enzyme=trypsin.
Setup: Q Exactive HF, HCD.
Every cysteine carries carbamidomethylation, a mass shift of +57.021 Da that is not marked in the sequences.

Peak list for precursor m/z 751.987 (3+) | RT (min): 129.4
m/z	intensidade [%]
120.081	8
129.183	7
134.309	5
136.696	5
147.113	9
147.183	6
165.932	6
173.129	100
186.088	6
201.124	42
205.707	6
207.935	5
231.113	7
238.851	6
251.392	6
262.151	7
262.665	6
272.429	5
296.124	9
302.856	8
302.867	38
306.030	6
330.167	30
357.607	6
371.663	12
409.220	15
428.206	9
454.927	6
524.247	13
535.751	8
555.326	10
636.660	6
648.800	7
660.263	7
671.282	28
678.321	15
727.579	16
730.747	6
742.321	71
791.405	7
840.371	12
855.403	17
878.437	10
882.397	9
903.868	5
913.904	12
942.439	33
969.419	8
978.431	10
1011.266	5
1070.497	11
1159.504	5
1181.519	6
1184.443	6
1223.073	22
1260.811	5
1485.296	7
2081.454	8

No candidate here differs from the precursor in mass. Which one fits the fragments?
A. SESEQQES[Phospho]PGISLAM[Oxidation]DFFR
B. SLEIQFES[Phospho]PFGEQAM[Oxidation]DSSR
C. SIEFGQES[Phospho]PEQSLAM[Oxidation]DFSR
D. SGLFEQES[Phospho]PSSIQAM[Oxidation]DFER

Option C.

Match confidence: 0.99
Fragment assignments:
  120.081 F immonium
  173.129 a2+
  186.088 internal GQ
  201.124 b2+
  262.151 y2+
  330.167 b3+
  371.663 y6++
  409.220 y3+
  428.206 y7++
  524.247 y4+
  535.751 y9++
  648.800 y11++
  671.282 y5+
  678.321 y6-CH4SO+
  742.321 y6+
  791.405 y7-CH4SO+
  840.371 y15-H3PO4++
  855.403 y7+
  878.437 y8-CH4SO+
  913.904 y16-H3PO4++
  942.439 y8+
  978.431 y17-H3PO4++
  1070.497 y9+
  1181.519 y10-H2O+
  1184.443 b10+